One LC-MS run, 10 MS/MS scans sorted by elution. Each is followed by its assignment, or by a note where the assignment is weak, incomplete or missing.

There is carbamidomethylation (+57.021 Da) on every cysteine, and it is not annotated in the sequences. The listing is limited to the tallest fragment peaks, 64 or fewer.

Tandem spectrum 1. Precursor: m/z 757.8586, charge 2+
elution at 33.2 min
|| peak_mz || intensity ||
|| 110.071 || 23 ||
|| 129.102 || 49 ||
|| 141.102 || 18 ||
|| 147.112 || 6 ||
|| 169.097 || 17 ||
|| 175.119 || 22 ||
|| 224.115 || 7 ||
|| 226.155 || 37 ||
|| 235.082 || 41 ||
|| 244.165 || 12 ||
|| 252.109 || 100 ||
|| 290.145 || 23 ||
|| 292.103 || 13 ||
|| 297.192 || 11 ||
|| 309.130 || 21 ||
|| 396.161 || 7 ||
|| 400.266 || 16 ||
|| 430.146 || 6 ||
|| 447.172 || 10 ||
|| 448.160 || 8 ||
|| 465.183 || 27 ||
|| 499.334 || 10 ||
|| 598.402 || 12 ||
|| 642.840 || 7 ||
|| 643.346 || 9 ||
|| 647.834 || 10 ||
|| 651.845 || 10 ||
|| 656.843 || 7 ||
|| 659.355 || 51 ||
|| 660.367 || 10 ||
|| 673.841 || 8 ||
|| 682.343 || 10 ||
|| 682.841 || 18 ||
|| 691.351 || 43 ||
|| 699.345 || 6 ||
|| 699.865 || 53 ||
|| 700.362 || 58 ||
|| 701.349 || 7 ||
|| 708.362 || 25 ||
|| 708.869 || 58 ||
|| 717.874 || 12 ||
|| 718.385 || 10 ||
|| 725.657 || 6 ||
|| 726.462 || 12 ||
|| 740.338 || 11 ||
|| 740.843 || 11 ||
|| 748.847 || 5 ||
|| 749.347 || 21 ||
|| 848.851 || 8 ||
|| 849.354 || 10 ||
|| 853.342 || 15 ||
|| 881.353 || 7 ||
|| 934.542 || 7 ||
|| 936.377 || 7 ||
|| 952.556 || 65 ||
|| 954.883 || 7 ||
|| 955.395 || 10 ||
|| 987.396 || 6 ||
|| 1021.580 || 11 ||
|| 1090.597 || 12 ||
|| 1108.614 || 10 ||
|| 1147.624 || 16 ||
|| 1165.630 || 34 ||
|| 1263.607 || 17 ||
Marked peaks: 147.112 [y1], 244.165 [y2], 400.266 [y3], 499.334 [y4], 598.402 [y5], 726.462 [y6], 952.556 [y8], 1263.607 [y11], 252.109 [b2], 309.130 [b3], 396.161 [b4], 129.102 [y1-H2O], 226.155 [y2-H2O], 934.542 [y8-H2O], 1021.580 [y9-H3PO4], 1108.614 [y10-H3PO4], 1165.630 [y11-H3PO4], 651.845 [y12-H3PO4^2], 235.082 [b2-NH3], 292.103 [b3-NH3], 465.183 [b5-H3PO4], 224.115 [a2], 708.869 [precursor-H3PO4^2], 748.847 [precursor-H2O^2], 749.347 [precursor-NH3^2], 110.071 [Imm-H]
Peptide: NHGSS[Phospho]PEQVVRPK
P(correct): 0.98

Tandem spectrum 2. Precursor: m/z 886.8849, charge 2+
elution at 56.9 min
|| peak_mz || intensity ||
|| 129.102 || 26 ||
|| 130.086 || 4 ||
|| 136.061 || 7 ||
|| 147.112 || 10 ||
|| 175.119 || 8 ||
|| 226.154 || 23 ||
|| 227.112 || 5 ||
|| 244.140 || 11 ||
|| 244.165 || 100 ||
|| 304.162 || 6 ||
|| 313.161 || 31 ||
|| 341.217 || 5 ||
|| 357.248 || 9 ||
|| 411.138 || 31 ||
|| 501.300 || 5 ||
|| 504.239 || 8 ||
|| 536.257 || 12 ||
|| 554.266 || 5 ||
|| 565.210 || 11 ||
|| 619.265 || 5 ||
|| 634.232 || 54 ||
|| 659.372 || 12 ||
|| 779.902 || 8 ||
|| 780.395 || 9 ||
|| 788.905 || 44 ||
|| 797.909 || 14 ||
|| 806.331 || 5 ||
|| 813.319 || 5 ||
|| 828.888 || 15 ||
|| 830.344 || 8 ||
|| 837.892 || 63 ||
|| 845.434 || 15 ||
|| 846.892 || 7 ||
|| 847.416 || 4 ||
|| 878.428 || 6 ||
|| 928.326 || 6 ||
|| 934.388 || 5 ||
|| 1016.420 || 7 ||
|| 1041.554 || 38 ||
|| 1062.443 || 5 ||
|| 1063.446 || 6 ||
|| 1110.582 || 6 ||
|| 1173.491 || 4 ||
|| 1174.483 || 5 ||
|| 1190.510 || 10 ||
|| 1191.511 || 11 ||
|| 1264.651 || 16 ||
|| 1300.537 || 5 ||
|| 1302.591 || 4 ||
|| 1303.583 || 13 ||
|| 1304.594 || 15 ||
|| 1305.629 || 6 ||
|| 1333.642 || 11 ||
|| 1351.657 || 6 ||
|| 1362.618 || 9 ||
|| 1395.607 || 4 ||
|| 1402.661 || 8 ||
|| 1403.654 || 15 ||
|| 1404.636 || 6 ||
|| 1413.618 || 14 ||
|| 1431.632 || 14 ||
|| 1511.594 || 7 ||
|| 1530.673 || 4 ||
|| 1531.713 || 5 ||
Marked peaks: 147.112 [y1], 244.165 [y2], 357.248 [y3], 501.300 [y5], 659.372 [y7], 845.434 [y9], 1041.554 [y11], 1362.618 [y14], 244.140 [b2], 411.138 [b3], 565.210 [b5], 928.326 [b8], 129.102 [y1-H2O], 130.086 [y1-NH3], 226.154 [y2-H2O], 1110.582 [y12-H3PO4], 1264.651 [y14-H3PO4], 227.112 [b2-NH3], 313.161 [b3-H3PO4], 634.232 [b6-H3PO4], 1016.420 [b10-H3PO4], 1174.483 [b12-H3PO4], 1431.632 [b15-H3PO4], 1511.594 [b15-H2O], 837.892 [precursor-H3PO4^2]
Peptide: SRS[Phospho]PGS[Phospho]PVGEGTGSLPK
P(correct): 0.95

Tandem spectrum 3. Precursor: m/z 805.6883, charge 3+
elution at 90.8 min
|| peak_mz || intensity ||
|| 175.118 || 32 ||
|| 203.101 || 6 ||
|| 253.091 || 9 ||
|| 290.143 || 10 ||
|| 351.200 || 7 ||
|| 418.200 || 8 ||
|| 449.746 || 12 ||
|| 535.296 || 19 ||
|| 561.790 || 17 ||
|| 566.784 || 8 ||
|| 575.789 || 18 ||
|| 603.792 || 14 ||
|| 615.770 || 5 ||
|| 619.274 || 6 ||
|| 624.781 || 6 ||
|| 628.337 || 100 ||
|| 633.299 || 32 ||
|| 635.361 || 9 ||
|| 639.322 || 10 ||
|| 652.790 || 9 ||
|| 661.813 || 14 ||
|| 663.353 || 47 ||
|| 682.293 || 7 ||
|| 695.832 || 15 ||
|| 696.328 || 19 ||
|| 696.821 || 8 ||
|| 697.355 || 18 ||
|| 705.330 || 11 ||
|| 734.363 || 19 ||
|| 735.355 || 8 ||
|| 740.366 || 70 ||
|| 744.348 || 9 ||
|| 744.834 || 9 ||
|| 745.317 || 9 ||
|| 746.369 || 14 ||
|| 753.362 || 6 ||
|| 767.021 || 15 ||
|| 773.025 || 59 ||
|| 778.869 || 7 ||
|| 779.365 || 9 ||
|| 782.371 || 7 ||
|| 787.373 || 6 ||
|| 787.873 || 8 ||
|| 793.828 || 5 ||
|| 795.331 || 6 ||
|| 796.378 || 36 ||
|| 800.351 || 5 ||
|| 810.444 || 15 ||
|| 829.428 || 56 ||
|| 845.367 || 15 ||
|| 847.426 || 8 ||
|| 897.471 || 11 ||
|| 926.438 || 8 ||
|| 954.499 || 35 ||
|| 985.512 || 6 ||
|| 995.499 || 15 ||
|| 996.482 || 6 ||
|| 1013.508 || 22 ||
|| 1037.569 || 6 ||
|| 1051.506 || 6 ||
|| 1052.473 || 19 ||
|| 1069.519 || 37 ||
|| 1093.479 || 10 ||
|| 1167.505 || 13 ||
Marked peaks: 175.118 [y1], 290.143 [y2], 418.200 [y3], 628.337 [y5], 795.331 [y6], 1052.473 [y9], 1167.505 [y10], 652.790 [y11^2], 744.834 [y13^2], 535.296 [b5], 663.353 [b6], 624.781 [b11^2], 682.293 [b12^2], 697.355 [y6-H3PO4], 810.444 [y7-H3PO4], 897.471 [y8-H3PO4], 954.499 [y9-H3PO4], 1069.519 [y10-H3PO4], 603.792 [y11-H3PO4^2], 695.832 [y13-H3PO4^2], 829.428 [b8-H3PO4], 1013.508 [b10-H3PO4], 1093.479 [b10-H2O], 575.789 [b11-H3PO4^2], 615.770 [b11-H2O^2], 633.299 [b12-H3PO4^2], 661.813 [b13-H3PO4^2], 705.330 [b14-H3PO4^2], 745.317 [b14-H2O^2], 845.367 [b16-H3PO4^2], 635.361 [a6], 773.025 [precursor-H3PO4^3], 253.091 [internal HD], 696.328 [y13-H3PO4^2 M+1]
Peptide: [Gln->pyro-Glu]-QPGLRQPS[Phospho]PSHDGSLS[Phospho]PLQDR
P(correct): 0.99

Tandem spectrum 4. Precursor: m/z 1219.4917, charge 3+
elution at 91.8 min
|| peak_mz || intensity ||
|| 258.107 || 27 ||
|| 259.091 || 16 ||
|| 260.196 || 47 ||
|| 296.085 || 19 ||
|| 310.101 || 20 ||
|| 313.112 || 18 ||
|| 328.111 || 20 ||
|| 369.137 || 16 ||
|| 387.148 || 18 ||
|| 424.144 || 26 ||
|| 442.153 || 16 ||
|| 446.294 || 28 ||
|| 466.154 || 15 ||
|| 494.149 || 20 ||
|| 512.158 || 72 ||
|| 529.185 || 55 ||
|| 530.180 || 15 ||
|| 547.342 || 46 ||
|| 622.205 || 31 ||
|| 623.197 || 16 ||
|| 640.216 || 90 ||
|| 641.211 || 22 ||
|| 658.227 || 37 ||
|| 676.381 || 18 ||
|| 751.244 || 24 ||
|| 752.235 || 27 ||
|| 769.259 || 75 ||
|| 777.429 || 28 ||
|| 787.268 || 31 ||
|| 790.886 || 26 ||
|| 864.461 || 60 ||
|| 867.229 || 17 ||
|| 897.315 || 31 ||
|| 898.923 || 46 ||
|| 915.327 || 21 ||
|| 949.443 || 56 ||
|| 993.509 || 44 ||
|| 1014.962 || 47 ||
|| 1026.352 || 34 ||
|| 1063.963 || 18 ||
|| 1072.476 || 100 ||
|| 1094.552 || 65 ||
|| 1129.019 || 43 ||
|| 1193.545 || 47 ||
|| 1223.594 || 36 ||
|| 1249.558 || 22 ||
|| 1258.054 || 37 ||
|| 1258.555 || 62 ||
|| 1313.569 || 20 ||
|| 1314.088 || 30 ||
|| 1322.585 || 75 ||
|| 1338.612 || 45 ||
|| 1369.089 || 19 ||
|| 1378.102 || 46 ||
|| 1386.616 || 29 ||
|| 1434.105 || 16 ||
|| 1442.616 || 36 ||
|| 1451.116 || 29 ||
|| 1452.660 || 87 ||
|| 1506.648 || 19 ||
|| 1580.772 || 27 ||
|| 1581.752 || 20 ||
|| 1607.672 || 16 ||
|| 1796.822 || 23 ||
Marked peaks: 260.196 [y2], 446.294 [y4], 547.342 [y5], 676.381 [y6], 777.429 [y7], 864.461 [y8], 993.509 [y9], 1094.552 [y10], 1223.594 [y11], 1338.612 [y12], 1452.660 [y13], 1580.772 [y14], 790.886 [y14^2], 1796.822 [y16], 898.923 [y16^2], 949.443 [y17^2], 1014.962 [y18^2], 1072.476 [y19^2], 1129.019 [y20^2], 1193.545 [y21^2], 1258.054 [y22^2], 1322.585 [y23^2], 1386.616 [y24^2], 1451.116 [y25^2], 1063.963 [y19-NH3^2], 1249.558 [y22-NH3^2], 1313.569 [y23-H2O^2], 1314.088 [y23-NH3^2], 1378.102 [y24-NH3^2], 1442.616 [y25-NH3^2], 1506.648 [y26-NH3^2], 328.111 [b3-H2O], 530.180 [b5-H3PO4], 658.227 [b6-H3PO4], 787.268 [b7-H3PO4], 867.229 [b7-H2O], 915.327 [b8-H3PO4], 258.107 [internal QE], 259.091 [internal EE], 369.137 [internal EQE-H2O], 387.148 [internal EQE], 1258.555 [y22^2 M+1]
Peptide: ESES[Phospho]DQEQEEEIDMTSEKNDETESTETSVLK
P(correct): 0.60
Alternatives: ES[Phospho]ESDQEQEEEIDMTSEKNDETESTETSVLK, probability 0.40

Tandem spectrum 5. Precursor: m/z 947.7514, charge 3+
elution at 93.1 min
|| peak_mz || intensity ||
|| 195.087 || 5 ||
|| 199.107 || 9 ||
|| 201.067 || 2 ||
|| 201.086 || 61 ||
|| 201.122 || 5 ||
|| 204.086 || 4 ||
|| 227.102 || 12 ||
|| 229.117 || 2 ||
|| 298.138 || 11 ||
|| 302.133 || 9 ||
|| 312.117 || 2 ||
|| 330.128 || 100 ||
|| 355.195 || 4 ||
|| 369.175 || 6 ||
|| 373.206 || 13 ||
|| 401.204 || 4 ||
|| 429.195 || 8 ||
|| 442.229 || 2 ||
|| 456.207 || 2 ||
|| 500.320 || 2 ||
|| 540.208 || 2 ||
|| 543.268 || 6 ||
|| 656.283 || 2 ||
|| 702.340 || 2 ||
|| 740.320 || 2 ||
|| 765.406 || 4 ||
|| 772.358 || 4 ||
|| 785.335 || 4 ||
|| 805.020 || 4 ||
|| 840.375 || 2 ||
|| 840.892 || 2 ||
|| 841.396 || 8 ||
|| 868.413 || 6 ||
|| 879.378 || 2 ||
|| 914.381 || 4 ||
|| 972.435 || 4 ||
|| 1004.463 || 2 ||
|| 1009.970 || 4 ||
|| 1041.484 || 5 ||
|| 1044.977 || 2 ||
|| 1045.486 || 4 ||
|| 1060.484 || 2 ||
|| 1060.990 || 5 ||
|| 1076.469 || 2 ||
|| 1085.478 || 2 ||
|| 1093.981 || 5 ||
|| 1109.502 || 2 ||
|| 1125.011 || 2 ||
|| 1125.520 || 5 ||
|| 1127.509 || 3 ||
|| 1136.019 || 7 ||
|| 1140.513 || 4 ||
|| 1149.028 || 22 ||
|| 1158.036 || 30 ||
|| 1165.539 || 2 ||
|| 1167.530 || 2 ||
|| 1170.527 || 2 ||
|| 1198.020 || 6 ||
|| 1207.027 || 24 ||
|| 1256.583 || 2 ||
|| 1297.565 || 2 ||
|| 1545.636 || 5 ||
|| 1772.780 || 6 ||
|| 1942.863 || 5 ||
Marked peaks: 373.206 [y3], 540.208 [y4], 740.320 [y6], 868.413 [y7], 879.378 [y14^2], 1093.981 [y19^2], 1207.027 [y21^2], 201.086 [b2], 330.128 [b3], 429.195 [b4], 355.195 [y3-H2O], 442.229 [y4-H3PO4], 543.268 [y5-H3PO4], 1044.977 [y19-H3PO4^2], 1109.502 [y20-H3PO4^2], 1158.036 [y21-H3PO4^2], 1198.020 [y21-H2O^2], 312.117 [b3-H2O], 302.133 [a3], 401.204 [a4], 199.107 [internal PE-CO], 201.122 [internal VT], 227.102 [internal PE], 229.117 [internal EV], 298.138 [internal PEA], 369.175 [internal PEAA], 456.207 [internal PEAAS], 1045.486 [y19-H3PO4^2 M+1]
Peptide: [Acetyl]-SAEVPEAASAEEQKEMEDKVTS[Phospho]PEK
P(correct): 0.90

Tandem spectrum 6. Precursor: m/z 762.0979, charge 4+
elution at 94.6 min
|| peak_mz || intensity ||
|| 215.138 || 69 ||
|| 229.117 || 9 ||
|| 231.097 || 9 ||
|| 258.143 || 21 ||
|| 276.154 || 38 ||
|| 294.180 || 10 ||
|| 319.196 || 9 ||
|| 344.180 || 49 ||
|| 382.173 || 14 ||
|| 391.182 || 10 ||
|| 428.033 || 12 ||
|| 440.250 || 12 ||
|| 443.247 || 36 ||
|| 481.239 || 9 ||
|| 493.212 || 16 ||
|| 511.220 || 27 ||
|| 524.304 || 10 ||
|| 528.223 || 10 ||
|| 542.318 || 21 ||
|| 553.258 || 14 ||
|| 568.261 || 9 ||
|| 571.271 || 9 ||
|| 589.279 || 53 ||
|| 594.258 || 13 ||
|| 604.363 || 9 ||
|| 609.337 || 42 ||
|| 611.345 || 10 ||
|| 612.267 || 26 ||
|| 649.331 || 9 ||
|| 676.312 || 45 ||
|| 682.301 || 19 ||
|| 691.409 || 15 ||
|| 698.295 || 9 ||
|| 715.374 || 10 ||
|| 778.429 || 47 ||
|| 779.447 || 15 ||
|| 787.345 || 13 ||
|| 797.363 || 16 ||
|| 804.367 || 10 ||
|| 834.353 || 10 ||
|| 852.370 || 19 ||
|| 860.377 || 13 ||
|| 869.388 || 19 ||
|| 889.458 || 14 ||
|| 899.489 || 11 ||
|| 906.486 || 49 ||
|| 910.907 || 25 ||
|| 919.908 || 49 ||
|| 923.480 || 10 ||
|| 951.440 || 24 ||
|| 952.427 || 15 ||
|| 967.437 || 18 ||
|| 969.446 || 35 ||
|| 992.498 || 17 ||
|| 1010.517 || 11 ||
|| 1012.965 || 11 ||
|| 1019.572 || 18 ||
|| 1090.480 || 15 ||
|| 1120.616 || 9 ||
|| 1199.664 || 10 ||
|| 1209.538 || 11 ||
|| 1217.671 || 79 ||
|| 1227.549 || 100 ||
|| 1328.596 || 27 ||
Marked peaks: 276.154 [y2], 391.182 [y3], 589.279 [y5], 676.312 [y6], 804.367 [y7], 967.437 [y8], 1227.549 [y10], 1328.596 [y11], 797.363 [y14^2], 869.388 [y16^2], 919.908 [y17^2], 969.446 [y18^2], 1012.965 [y19^2], 215.138 [b2], 344.180 [b3], 443.247 [b4], 542.318 [b5], 258.143 [y2-H2O], 571.271 [y5-H2O], 787.345 [y7-NH3], 1209.538 [y10-H2O], 860.377 [y16-H2O^2], 910.907 [y17-H2O^2], 524.304 [b5-H2O], 611.345 [b6-H3PO4], 923.480 [b9-H3PO4], 1010.517 [b10-H3PO4], 1090.480 [b10-H2O], 229.117 [internal EV]
Peptide: TLEVVS[Phospho]PSQSVTGSAGHTPYYQSPTDEK
P(correct): 0.75
Alternatives: TLEVVSPS[Phospho]QSVTGSAGHTPYYQSPTDEK, probability 0.20

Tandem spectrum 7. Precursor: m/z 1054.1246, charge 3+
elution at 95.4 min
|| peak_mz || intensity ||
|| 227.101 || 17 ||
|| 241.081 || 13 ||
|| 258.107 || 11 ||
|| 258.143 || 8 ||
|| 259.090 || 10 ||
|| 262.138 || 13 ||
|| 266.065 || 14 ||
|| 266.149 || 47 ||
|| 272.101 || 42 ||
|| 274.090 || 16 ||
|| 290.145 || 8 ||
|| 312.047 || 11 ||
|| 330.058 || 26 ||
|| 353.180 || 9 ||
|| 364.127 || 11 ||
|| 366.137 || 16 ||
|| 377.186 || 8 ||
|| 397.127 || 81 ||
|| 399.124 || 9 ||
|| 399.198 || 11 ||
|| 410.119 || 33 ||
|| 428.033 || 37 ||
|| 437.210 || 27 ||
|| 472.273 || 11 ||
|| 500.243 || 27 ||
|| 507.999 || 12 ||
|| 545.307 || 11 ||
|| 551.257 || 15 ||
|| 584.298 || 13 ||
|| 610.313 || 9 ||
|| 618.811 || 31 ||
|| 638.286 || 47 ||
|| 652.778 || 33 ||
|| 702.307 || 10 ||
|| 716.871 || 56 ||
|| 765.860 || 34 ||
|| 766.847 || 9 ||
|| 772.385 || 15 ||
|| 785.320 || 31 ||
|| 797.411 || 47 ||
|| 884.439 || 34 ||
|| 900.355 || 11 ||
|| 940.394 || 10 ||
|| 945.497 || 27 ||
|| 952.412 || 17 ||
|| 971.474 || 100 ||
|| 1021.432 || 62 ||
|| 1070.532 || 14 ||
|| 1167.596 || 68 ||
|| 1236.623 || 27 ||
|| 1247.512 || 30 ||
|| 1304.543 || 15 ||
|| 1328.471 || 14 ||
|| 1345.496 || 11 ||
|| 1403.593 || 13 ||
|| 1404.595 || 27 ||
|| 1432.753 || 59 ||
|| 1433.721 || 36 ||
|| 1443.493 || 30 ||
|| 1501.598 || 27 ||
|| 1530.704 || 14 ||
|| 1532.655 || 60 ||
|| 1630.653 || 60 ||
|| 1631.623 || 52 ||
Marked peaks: 262.138 [y2], 399.198 [y3], 500.243 [y4], 797.411 [y7], 884.439 [y8], 971.474 [y9], 1070.532 [y10], 1167.596 [y11], 584.298 [y11^2], 1530.704 [y14], 765.860 [y14^2], 258.143 [b3], 702.307 [b7], 952.412 [b9], 1345.496 [b12], 1501.598 [b14], 1630.653 [b15], 1236.623 [y12-H3PO4], 618.811 [y12-H3PO4^2], 1432.753 [y14-H3PO4], 716.871 [y14-H3PO4^2], 1021.432 [b10-H3PO4], 1247.512 [b12-H3PO4], 1304.543 [b13-H3PO4], 652.778 [b13-H3PO4^2], 1403.593 [b14-H3PO4], 1532.655 [b15-H3PO4], 766.847 [b15-H3PO4^2], 227.101 [internal PE], 364.127 [internal PVS[Phospho]]
Peptide: SLGYHGSSYS[Phospho]PEGVEPVS[Phospho]PVSSPSLTHDK
P(correct): 0.90

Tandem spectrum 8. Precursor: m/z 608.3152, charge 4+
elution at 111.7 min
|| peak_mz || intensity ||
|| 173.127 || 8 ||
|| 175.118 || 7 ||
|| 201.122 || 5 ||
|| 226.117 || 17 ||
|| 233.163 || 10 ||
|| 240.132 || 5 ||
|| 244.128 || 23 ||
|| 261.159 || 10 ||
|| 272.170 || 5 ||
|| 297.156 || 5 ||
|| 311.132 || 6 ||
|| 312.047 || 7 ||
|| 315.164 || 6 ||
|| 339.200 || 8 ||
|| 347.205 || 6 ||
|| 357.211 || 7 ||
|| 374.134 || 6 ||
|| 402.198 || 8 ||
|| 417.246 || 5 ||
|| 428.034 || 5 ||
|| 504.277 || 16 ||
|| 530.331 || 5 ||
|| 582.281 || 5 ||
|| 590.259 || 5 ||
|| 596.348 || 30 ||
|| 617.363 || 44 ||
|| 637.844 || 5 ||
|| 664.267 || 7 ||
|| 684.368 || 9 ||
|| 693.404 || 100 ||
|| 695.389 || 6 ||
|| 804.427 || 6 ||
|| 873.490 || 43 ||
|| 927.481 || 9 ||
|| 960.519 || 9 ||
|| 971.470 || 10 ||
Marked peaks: 175.118 [y1], 272.170 [y2], 596.348 [y5], 693.404 [y6], 347.205 [y6^2], 971.470 [y8], 244.128 [b2], 357.211 [b3], 504.277 [b4], 617.363 [b5], 873.490 [y8-H3PO4], 960.519 [y9-H3PO4], 637.844 [y12-H3PO4^2], 226.117 [b2-H2O], 339.200 [b3-H2O], 927.481 [b9-H2O], 173.127 [internal SL-CO], 201.122 [internal SL], 233.163 [internal IF-CO], 261.159 [internal IF], 315.164 [internal ADK], 402.198 [internal ADKS]
Peptide: DKIFLPSGSLADKSPT[Phospho]PPNLPR
P(correct): 0.90
Alternatives: DKIFLPSGSLADKS[Phospho]PTPPNLPR, probability 0.05

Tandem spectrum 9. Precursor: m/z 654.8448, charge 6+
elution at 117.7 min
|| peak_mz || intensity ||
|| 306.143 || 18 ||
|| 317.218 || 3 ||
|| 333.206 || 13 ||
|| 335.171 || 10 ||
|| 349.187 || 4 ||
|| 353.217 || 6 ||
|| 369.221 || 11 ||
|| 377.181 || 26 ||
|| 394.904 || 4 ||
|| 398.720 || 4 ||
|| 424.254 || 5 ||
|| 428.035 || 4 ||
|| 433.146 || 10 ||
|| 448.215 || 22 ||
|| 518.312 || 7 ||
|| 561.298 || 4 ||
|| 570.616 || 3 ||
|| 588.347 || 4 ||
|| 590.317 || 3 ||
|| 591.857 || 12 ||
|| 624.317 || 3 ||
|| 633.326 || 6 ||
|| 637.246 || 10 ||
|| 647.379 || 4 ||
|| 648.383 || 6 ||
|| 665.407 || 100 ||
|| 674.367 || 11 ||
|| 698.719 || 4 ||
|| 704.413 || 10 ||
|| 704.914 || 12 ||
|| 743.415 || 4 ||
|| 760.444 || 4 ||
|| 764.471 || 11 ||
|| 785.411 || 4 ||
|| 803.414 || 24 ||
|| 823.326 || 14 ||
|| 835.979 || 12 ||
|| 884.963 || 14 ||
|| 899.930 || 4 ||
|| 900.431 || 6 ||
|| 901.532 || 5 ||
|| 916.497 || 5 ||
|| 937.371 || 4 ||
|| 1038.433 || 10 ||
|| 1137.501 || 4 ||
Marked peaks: 369.221 [y3], 665.407 [y6], 333.206 [y6^2], 764.471 [y7], 901.532 [y8], 591.857 [y11^2], 394.904 [y11^3], 704.413 [y14^2], 884.963 [y17^2], 590.317 [y17^3], 306.143 [b3], 377.181 [b4], 448.215 [b5], 561.298 [b6], 760.444 [b8], 648.383 [y6-NH3], 647.379 [y13-NH3^2], 835.979 [y17-H3PO4^2], 743.415 [b8-NH3], 349.187 [a4], 353.217 [internal PAAL], 424.254 [internal PAALA], 704.914 [y14^2 M+1]
Peptide: [Gln->pyro-Glu]-QPPAALAKPPGTPPSLGTS[Phospho]PVKPPS[Phospho]PGAPALHVPAKPPR
P(correct): 0.35
Alternatives: [Gln->pyro-Glu]-QPPAALAKPPGT[Phospho]PPSLGTSPVKPPS[Phospho]PGAPALHVPAKPPR, probability 0.35; [Gln->pyro-Glu]-QPPAALAKPPGTPPS[Phospho]LGTSPVKPPS[Phospho]PGAPALHVPAKPPR, probability 0.10; something unlisted, probability 0.20

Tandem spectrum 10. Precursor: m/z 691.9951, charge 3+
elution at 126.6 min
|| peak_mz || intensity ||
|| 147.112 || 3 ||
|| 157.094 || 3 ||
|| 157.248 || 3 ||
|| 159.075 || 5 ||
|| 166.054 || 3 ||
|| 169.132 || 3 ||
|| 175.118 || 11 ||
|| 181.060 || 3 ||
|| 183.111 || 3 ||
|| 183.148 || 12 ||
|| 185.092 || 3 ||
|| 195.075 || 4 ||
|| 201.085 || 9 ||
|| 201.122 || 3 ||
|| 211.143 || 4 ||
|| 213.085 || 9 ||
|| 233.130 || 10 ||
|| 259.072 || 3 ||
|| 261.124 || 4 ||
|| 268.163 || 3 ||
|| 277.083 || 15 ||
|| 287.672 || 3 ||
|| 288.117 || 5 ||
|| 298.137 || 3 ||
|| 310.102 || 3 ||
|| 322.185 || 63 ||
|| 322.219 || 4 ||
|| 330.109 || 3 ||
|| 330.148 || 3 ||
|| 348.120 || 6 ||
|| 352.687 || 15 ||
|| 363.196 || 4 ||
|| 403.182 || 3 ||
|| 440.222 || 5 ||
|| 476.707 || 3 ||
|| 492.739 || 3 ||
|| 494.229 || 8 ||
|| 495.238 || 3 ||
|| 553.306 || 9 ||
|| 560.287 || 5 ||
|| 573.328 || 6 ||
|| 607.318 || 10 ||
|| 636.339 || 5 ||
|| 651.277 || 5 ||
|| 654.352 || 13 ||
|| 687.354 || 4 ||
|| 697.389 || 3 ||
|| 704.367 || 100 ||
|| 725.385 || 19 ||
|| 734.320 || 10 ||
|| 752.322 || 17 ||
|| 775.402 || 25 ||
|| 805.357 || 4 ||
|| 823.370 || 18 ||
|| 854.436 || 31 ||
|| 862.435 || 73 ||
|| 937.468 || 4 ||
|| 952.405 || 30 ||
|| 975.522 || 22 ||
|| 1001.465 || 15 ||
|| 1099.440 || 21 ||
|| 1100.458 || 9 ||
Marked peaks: 175.118 [y1], 322.185 [y2], 494.229 [y4], 607.318 [y5], 704.367 [y6], 352.687 [y6^2], 775.402 [y7], 862.435 [y8], 975.522 [y9], 651.277 [b5], 752.322 [b6], 823.370 [b7], 952.405 [b8], 476.707 [b8^2], 1099.440 [b9], 734.320 [b13^2], 440.222 [b4-H3PO4], 553.306 [b5-H3PO4], 654.352 [b6-H3PO4], 725.385 [b7-H3PO4], 805.357 [b7-H2O], 363.196 [b7-H3PO4^2], 403.182 [b7-H2O^2], 854.436 [b8-H3PO4], 1001.465 [b9-H3PO4], 159.075 [internal SA], 183.111 [internal IS-H2O], 183.148 [internal PL-CO], 201.085 [internal AE], 201.122 [internal IS], 211.143 [internal PL], 233.130 [internal M[Oxidation]I-CO], 259.072 [internal EM[Oxidation]-H2O], 261.124 [internal M[Oxidation]I], 268.163 [internal PLG], 277.083 [internal EM[Oxidation]], 330.109 [internal AEM[Oxidation]-H2O], 348.120 [internal AEM[Oxidation]]
Peptide: S[Phospho]RVDLTAEM[Oxidation]ISAPLGDFR
P(correct): 0.99

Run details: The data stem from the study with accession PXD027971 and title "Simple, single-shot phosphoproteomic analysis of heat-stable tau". Species in the dataset: Macaca mulatta and Rattus norvegicus. Conditions of this sample: material: dorsolateral prefrontal cortex; time: 7 years of age; age group: young; extract: heat-stable fraction, TiO2 phosphopeptide enrichment. Enzyme used for proteolysis: trypsin. For these measurements the instrument was Q Exactive.